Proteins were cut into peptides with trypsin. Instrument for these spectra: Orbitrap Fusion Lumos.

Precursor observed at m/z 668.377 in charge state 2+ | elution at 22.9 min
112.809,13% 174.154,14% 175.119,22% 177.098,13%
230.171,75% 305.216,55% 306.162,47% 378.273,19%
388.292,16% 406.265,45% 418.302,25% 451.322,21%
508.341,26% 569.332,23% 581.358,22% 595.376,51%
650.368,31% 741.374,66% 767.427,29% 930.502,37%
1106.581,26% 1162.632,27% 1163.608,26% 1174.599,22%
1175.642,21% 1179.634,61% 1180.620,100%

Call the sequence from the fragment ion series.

Precursor neutral mass is 1334.739 Da (m/z 668.377, charge state 2+).

y ladder as read from the C-terminus, with water plus a proton (19.018) as the base:
y1 451.322: +432.304 = K(+304.21)
y2 508.341: +57.019 = G
y3 595.376: +87.035 = S
y5 767.427: +172.051 = possibly D + G (order not shown)
y6 930.502: +163.075 = Y
Whole peptide (MH+) minus the last y ion: 405.24 = T with the terminal +304.21

b-ion ladder, read starting at the N-terminus, from a single proton (1.007):
b1 406.265: +405.258 = T with the terminal +304.21
b2 569.332: +163.067 = Y
b4 741.374: +172.042 = possibly D + G (order not shown)
From: last b ion; to: whole peptide (MH+ - H2O); difference: 576.36 = an unassigned stretch

What the steps support is [TMTpro]-TY[gap 172.042]SGK[TMTpro]; they leave the rest open.

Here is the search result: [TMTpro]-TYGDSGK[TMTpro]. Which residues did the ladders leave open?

172.042 Da is GD, whose residues add up to 172.048.
Total: 1334.733 Da calculated, 1334.739 Da from the precursor.

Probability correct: 98%
Interpreted peaks:
y1	451.322
y2	508.341
y3	595.376
y5	767.427
y6	930.502
b1	406.265
b2	569.332
b4	741.374
a1	378.273
whole tag	305.216